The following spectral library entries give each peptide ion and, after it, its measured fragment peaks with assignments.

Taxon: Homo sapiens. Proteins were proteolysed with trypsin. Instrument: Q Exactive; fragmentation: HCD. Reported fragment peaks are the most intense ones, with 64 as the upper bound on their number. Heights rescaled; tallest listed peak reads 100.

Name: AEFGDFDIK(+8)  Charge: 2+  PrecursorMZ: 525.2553
101.071, int 4.0
102.055, int 29.9 = immonium E
110.071, int 10.3
120.081, int 100.0 = immonium F
127.087, int 2.2
128.071, int 2.3
129.102, int 3.3
132.081, int 2.2
136.075, int 10.3
137.103, int 8.0
137.116, int 17.6 = y1-H2O
139.599, int 2.2
155.081, int 25.2
155.127, int 21.5 = y1
173.092, int 79.4 = a2
173.128, int 4.4
175.118, int 8.3
177.101, int 7.4 = internal FG-CO
189.086, int 2.7
201.086, int 31.5 = b2
201.122, int 8.5
205.097, int 4.6 = internal FG
231.111, int 10.5
235.106, int 3.9 = internal DF-CO
259.108, int 2.9
263.102, int 11.9 = internal DF
268.211, int 24.9 = y2
320.122, int 15.7 = internal FGD
359.027, int 3.6
378.127, int 4.0 = internal DFD
383.237, int 3.2 = y3
420.992, int 4.0
435.150, int 15.4 = internal GDFD
439.197, int 3.0
472.273, int 3.1
500.359, int 3.3
530.307, int 8.6 = y4
547.299, int 2.7
582.218, int 14.7
687.212, int 2.8
702.357, int 20.5 = y6
849.418, int 18.5 = y7
Confidence: 0.99

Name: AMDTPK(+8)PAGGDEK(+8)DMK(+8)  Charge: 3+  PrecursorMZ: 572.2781
101.071, int 11.3
102.055, int 3.2 = immonium E
104.053, int 12.7 = immonium M
127.086, int 100.0
129.102, int 4.7
131.081, int 5.3
137.104, int 8.6
137.116, int 75.8 = y1-H2O
145.099, int 3.2
155.081, int 5.8
155.127, int 18.8 = y1
161.092, int 5.1
171.076, int 1.8
173.092, int 3.3
175.090, int 62.9 = a2
185.055, int 2.9
189.086, int 9.4 = internal DT-CO
200.102, int 1.7
201.087, int 1.7
203.084, int 18.4 = b2
217.082, int 8.5 = internal DT
228.133, int 1.8
233.167, int 3.3
234.168, int 65.6 = internal PK(+8)
247.074, int 8.5 = internal MD
268.156, int 1.7 = y2-H2O
282.179, int 12.9
286.167, int 32.0 = y2
313.185, int 3.2
318.111, int 8.8 = b3
324.670, int 2.9 = y5-H2O 2+
335.216, int 4.3 = internal TPK(+8)
381.184, int 3.4 = internal DEK(+8)
398.166, int 3.6 = internal PAGGD
401.192, int 5.4 = y3
428.213, int 3.5
432.232, int 3.3
506.254, int 1.9
532.254, int 13.1 = y10 2+
537.301, int 4.9 = y4
600.310, int 9.4 = y11 2+
648.328, int 3.3 = y5-H2O
648.834, int 8.4 = y12 2+
663.313, int 5.0
666.350, int 6.0 = y5
679.811, int 1.9
699.357, int 8.8 = y13 2+
706.324, int 3.8 = b14-H2O 2+
715.330, int 2.9 = b14 2+
747.869, int 9.4 = y14-H2O 2+
756.871, int 7.9 = y14 2+
757.362, int 2.5
760.335, int 3.6
778.340, int 8.8
784.442, int 7.2
895.413, int 7.9 = y8
909.374, int 5.1
966.448, int 5.5 = y9
1011.495, int 4.1
1045.481, int 4.3
1062.489, int 3.8
1063.503, int 49.5 = y10
1065.494, int 4.0
1112.551, int 1.7
Confidence: 0.99

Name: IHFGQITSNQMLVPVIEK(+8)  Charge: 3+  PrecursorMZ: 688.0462
101.071, int 21.0 = immonium Q
104.053, int 16.1 = immonium M
110.071, int 20.3 = immonium H
120.081, int 44.9 = immonium F
131.118, int 13.4
132.076, int 9.9
136.075, int 22.4
137.116, int 12.9 = y1-H2O
155.127, int 15.4 = y1
166.061, int 16.0
169.133, int 23.0
183.149, int 13.7
185.127, int 13.8
185.165, int 7.7
197.128, int 46.0
199.180, int 14.0
201.123, int 8.0
202.082, int 16.0
211.143, int 7.5
219.149, int 30.5
225.123, int 12.8
226.082, int 10.0
227.175, int 8.0
234.123, int 18.3
242.149, int 66.9
243.108, int 11.2
247.143, int 12.2
251.150, int 38.2 = b2
266.158, int 12.3 = y2-H2O
284.168, int 15.4 = y2
296.196, int 7.2 = internal VPV
310.212, int 20.9 = internal LVP
313.113, int 8.2
333.156, int 10.7 = internal FGQ
397.253, int 28.2 = y3
398.213, int 12.0 = b3
439.254, int 18.0 = internal PVIE
496.322, int 7.7 = y4
517.277, int 12.4
560.313, int 7.2
563.784, int 7.0 = b10 2+
564.283, int 7.6 = b10 2+ iso1
583.297, int 30.6 = b5
593.373, int 100.0 = y5
654.236, int 9.6
673.398, int 9.1
680.337, int 22.6
692.440, int 28.7 = y6
696.381, int 22.3 = b6
716.363, int 8.1
779.417, int 7.9 = b7-H2O
795.363, int 18.8
805.525, int 27.8 = y7
829.452, int 12.4
843.501, int 22.3
908.446, int 10.3
914.539, int 17.3
936.566, int 12.6 = y8
937.558, int 6.9
1009.498, int 6.9
1034.528, int 25.3
1039.587, int 23.0
1106.544, int 12.6
1126.564, int 9.1 = b10
Confidence: 0.99

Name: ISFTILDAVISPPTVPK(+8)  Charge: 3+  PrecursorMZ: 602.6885
120.081, int 47.0 = immonium F
130.065, int 7.1
132.081, int 5.2
137.116, int 6.9 = y1-H2O
147.113, int 7.1
155.127, int 11.5 = y1
157.097, int 17.0 = internal SP-CO
159.091, int 50.7
173.128, int 27.6 = a2
185.056, int 5.3
185.092, int 16.0 = internal SP
185.164, int 12.3
187.143, int 11.9 = internal TI-CO
199.180, int 4.9
201.123, int 38.1 = b2
215.139, int 5.5 = internal TI
229.117, int 11.8 = internal LD
234.169, int 6.0 = y2-H2O
252.179, int 63.8 = y2
260.197, int 4.7
264.136, int 4.8
278.149, int 6.0 = internal PPT-H2O
286.139, int 6.0 = internal DAV
296.161, int 11.0 = internal PPT
300.156, int 10.7 = internal LDA
318.144, int 19.3 = internal SFT-H2O
323.703, int 44.2 = y6 2+
330.177, int 5.8 = b3-H2O
336.156, int 4.7 = internal SFT
344.198, int 4.3
351.201, int 12.5
351.246, int 5.1 = y3
365.181, int 14.1
367.232, int 16.8
377.218, int 12.8
383.191, int 6.9 = internal SPPT
395.228, int 47.1 = internal ISPP
413.230, int 4.5
431.227, int 35.6 = b4-H2O
449.238, int 16.0 = b4
454.260, int 4.8
464.247, int 32.2
482.260, int 32.3
496.274, int 5.1
512.300, int 5.1
526.303, int 6.4
534.323, int 4.4 = a5
544.309, int 20.5 = b5-H2O
549.345, int 31.1 = y5
562.322, int 11.3 = b5
577.331, int 12.3
595.343, int 22.0
628.391, int 4.2 = y6-H2O
645.384, int 12.6
646.399, int 100.0 = y6
730.371, int 13.9
731.384, int 4.2
733.431, int 65.5 = y7
748.380, int 6.1
786.489, int 4.9
790.425, int 11.4 = b7
843.454, int 5.6 = b8-H2O
846.513, int 28.2 = y8
861.469, int 5.1 = b8
Confidence: 0.99

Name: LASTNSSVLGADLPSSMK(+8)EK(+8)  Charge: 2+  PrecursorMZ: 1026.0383
110.072, int 11.3
120.081, int 11.1
137.116, int 36.7 = y1-H2O
157.134, int 16.3 = a2
171.076, int 5.3
175.119, int 25.6
185.128, int 31.4 = b2
202.082, int 11.5 = internal NS
216.098, int 10.6 = internal TN
217.137, int 4.6
254.149, int 5.9 = b3-H2O
266.159, int 9.9 = y2-H2O
272.162, int 10.0 = b3
277.119, int 5.3
284.169, int 11.8 = y2
285.120, int 11.1 = internal STN-H2O
303.131, int 13.1 = internal STN
355.196, int 12.7 = b4-H2O
370.172, int 5.5
372.151, int 11.1
390.160, int 8.4 = internal STNS
403.165, int 5.0 = internal PSSM
406.163, int 5.1
420.278, int 21.4 = y3
437.253, int 12.2
529.262, int 4.6
539.274, int 24.7 = internal PSSMK(+8)
540.247, int 5.4
551.321, int 13.2 = y4
558.254, int 10.3
566.295, int 20.3
590.282, int 14.1
625.296, int 10.9
638.348, int 12.7 = y5
643.305, int 10.6 = b7-H2O
650.309, int 11.1
668.318, int 5.0 = internal PSSMK(+8)E
689.336, int 8.9
707.344, int 5.4
724.365, int 5.2
725.361, int 19.6
742.374, int 11.4 = b8-H2O
804.416, int 4.9 = y7-H2O
821.434, int 14.2
822.434, int 100.0 = y7
890.546, int 13.6
934.517, int 9.6
935.518, int 54.0 = y8
962.462, int 12.3
1008.515, int 5.4
1009.512, int 11.6
1018.012, int 22.9
1050.550, int 20.4 = y9
1051.526, int 7.7
1121.574, int 15.5 = y10
1177.595, int 5.3
1178.602, int 79.0 = y11
1290.677, int 5.4
1291.683, int 60.5 = y12
1390.741, int 10.9 = y13
1391.756, int 11.2 = y13 iso1
1477.805, int 19.6 = y14
1478.768, int 9.4
1564.795, int 9.7 = y15
Confidence: 0.99